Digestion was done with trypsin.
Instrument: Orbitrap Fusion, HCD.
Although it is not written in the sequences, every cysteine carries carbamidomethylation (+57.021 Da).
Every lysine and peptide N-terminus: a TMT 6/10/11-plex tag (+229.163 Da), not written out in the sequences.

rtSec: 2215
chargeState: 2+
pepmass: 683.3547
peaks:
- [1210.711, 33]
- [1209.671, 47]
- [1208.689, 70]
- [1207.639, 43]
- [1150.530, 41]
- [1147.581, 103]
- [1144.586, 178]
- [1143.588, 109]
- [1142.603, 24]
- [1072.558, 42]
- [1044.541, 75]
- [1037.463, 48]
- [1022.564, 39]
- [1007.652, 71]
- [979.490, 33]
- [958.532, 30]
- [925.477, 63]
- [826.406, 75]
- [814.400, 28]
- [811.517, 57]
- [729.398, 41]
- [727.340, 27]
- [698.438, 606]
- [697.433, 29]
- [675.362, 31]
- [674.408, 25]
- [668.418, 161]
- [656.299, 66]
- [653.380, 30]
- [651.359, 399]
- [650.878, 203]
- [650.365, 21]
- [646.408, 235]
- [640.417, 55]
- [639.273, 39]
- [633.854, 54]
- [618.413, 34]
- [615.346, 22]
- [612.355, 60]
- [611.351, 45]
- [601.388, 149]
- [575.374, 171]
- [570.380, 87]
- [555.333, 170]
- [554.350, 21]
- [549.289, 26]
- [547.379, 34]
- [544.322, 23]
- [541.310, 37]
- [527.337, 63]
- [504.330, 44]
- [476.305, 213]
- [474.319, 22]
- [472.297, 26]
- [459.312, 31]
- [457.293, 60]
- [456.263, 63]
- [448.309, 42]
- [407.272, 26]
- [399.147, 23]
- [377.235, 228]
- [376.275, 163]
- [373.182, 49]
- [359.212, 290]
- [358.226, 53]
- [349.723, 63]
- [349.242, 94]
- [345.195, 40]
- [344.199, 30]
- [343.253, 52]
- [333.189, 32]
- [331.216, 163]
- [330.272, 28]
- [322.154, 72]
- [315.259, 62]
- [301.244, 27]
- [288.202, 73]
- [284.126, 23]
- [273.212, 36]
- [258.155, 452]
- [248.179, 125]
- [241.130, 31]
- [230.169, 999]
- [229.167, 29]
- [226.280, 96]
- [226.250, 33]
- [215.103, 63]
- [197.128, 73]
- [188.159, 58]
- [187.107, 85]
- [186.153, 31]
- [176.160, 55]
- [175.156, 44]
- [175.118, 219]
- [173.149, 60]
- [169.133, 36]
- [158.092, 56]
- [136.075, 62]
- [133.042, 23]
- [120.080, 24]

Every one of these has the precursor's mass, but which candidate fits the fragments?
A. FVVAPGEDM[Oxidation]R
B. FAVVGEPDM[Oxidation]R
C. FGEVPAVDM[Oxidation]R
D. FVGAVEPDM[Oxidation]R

Pick A, FVVAPGEDM[Oxidation]R.

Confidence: 98%
What each peak is: tag ion (230.17); y2-CH4SO (258.16); p-CH4SO 2+ (651.36); b4 (646.41); b1 (377.24); y1 (175.12); b2 (476.31); b3 (575.37); a1 (349.24); y8-CH4SO (826.41); b8 (1044.54); y2 (322.15); y6-CH4SO (656.30); y1-NH3 (158.09); y3-CH4SO (373.18); a2 (448.31); a3 (547.38); a4 (618.41); immonium F (120.08)